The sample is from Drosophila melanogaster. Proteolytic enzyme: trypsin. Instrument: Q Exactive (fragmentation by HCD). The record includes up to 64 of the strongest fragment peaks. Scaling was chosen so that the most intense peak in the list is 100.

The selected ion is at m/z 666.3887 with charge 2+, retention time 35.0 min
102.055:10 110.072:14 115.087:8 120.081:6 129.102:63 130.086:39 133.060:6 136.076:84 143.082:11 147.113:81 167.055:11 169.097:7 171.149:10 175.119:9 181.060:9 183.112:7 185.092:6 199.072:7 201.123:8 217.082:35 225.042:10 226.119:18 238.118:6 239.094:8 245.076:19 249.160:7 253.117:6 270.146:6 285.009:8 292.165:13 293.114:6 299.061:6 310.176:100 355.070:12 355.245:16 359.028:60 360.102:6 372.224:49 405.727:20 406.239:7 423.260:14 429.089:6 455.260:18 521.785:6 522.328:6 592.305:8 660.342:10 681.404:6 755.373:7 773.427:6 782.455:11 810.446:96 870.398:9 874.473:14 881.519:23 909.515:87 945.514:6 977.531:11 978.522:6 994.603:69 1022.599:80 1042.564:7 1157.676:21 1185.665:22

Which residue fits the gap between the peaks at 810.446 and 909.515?
For a gap of 99.069, the match is valine (V), with residue mass 99.068.

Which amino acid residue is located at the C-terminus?
K (lysine).

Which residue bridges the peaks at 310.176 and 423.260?
The gap is 113.084, which matches leucine or isoleucine (L/I), residue mass 113.084.

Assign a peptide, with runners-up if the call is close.
VVRPGTAEVIYK (firm)

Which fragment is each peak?
102.055 immonium E
129.102 y1-H2O
130.086 y1-NH3
136.076 immonium Y
147.113 y1
171.149 a2
292.165 y2-H2O
310.176 y2
355.245 b3
405.727 b8^2
423.260 y3
455.260 b9^2
522.328 y4
681.404 b7
782.455 a8
810.446 b8
881.519 a9
909.515 b9
977.531 y9
994.603 a10
1022.599 b10
1185.665 b11